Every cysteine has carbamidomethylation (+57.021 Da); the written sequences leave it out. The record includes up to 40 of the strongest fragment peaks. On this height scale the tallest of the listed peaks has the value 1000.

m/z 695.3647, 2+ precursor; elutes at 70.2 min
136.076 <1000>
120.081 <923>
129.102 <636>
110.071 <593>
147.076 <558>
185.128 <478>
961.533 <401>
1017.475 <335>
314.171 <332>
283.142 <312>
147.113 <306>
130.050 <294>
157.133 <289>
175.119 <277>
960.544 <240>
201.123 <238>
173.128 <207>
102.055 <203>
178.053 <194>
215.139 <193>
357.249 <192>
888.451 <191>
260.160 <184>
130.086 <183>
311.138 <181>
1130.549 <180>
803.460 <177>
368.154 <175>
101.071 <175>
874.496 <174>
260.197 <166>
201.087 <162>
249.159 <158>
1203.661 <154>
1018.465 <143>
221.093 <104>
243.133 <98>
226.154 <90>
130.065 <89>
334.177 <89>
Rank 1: VHQYFNVELIQ (favoured)
Observed mass: 1388.715 Da
Fragment matches:
101.071 → imm Q
102.055 → imm E
110.071 → imm H
120.081 → imm F
130.050 → y1-NH3
136.076 → imm Y
147.076 → y1
243.133 → y2-NH3
260.160 → y2
1017.475 → b8
1130.549 → b9

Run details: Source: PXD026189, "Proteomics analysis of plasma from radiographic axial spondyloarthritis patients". Species sampled: Homo sapiens. Sample details: material: depleted plasma; treatment: adalimumab; clinical group: axial spondyloarthritis, non-responder. The protein sample was treated with trypsin for digestion. Analysis was carried out on Q Exactive HF.